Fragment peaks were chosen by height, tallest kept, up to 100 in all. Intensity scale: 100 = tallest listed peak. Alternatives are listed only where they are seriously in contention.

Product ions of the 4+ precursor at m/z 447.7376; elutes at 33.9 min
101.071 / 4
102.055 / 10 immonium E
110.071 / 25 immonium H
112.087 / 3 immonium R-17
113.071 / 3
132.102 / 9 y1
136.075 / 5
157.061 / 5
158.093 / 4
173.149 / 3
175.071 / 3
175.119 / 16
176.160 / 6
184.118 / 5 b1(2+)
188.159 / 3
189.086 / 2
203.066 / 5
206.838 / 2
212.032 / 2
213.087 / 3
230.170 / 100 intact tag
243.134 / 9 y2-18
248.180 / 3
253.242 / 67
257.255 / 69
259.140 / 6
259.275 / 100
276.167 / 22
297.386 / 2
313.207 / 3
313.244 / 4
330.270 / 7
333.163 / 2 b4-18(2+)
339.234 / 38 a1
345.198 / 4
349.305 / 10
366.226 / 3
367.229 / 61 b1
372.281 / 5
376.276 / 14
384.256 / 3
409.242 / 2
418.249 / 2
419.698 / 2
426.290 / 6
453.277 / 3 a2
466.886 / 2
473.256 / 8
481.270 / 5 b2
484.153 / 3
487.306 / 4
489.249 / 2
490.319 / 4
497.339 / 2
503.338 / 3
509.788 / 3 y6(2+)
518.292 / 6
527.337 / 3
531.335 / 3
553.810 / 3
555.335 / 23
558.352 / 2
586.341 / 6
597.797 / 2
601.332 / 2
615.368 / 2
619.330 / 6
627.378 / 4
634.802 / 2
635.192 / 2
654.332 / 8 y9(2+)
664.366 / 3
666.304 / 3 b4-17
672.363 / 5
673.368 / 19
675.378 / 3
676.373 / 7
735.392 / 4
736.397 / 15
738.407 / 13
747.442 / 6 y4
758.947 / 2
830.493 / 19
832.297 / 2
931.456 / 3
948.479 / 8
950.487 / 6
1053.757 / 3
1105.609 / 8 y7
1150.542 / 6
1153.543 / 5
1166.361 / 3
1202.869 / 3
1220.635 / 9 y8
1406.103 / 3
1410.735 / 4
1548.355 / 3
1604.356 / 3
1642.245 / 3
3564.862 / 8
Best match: [+229.1629]-HNSDSDRK[+229.1629]EEL, confident, 99%
Mods: a TMT 6/10/11-plex tag on the N-terminus and a TMT 6/10/11-plex tag on K8 | Chemical formula: C68[13C]8H124N20[15N]2O27 | Theoretical neutral mass: 1786.9215 Da | Error: -0.1 ppm | Share of listed intensity explained: 32% | Backbone bonds with an ion: 7 of 10 | Species: Mytilus galloprovincialis | Neutral mass: 1786.921 Da

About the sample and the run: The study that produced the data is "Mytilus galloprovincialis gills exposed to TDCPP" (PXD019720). Derived from Mytilus galloprovincialis. Experimental condition: run type: fraction series; material: gills; mixed conditions: control, solvent control (acetone) and TDCPP 10 µg/L at 7 and 28 days; extract: high pH reversed-phase peptide fraction; fraction: fraction 4. Cleaved with trypsin. The instrument was LTQ Orbitrap Elite.